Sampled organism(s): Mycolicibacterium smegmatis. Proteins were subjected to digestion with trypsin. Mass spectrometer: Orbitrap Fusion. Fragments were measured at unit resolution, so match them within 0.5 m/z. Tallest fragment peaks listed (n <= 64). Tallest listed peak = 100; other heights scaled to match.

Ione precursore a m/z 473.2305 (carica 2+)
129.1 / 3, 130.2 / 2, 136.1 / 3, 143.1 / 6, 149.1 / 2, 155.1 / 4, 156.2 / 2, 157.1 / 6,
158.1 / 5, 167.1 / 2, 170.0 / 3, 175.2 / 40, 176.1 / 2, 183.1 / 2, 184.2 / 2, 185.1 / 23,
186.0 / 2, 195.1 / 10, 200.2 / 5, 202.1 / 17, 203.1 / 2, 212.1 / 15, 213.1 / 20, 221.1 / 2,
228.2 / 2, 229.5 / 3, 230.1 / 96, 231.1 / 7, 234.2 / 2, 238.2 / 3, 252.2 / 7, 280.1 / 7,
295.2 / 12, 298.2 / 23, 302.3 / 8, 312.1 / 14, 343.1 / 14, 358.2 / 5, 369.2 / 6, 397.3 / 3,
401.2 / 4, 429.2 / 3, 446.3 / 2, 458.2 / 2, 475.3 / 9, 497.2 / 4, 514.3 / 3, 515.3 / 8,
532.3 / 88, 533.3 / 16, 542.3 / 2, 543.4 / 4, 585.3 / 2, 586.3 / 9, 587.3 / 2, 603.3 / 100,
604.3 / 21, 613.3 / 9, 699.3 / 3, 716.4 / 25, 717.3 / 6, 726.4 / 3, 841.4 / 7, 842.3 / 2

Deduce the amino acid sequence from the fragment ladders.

The neutral mass of the precursor (m/z 473.2305, 2+) is 944.446 Da.

y-ion series, C-terminus onward, starting at 19.018 (water plus a proton):
y1 175.2: +156.2 = R
y2 312.1: +136.9 = H
y3 475.3: +163.2 = Y
y4 532.3: +57.0 = G
y5 603.3: +71.0 = A
y6 716.4: +113.1 = L/I
Interval from the last y ion to the full peptide (MH+): 229.1 = a mass that would fit D + N, or K/Q + T

b series | from N-terminus | start H+ (1.007):
b2 230.1: +229.1 = a mass that would fit D + N, or K/Q + T
b3 343.1: +113.0 = L/I

Sequence with mass gaps: [gap 229.1]LAGYHR. Any L could be I.

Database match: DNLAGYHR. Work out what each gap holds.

229.1 = DN (calculated 229.070)
The whole peptide comes to 944.446 Da, against 944.446 measured.

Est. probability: 0.99
Ions assigned: y1+ 175.2 | y2+ 312.1 | y3+ 475.3 | y4+ 532.3 | y5+ 603.3 | y5++ 302.3 | y6+ 716.4 | b2+ 230.1 | b3+ 343.1 | y1-H2O+ 157.1 | y2-NH3+ 295.2 | y3-NH3+ 458.2 | y4-H2O+ 514.3 | y4-NH3+ 515.3 | y5-H2O+ 585.3 | y5-NH3+ 586.3 | y6-NH3+ 699.3 | b2-H2O+ 212.1 | b2-NH3+ 213.1 | b4-NH3+ 397.3 | a2+ 202.1 | Imm-Y 136.1 | y4+ iso1 533.3 | y5-NH3+ iso1 587.3 | y5+ iso1 604.3 | y6+ iso1 717.3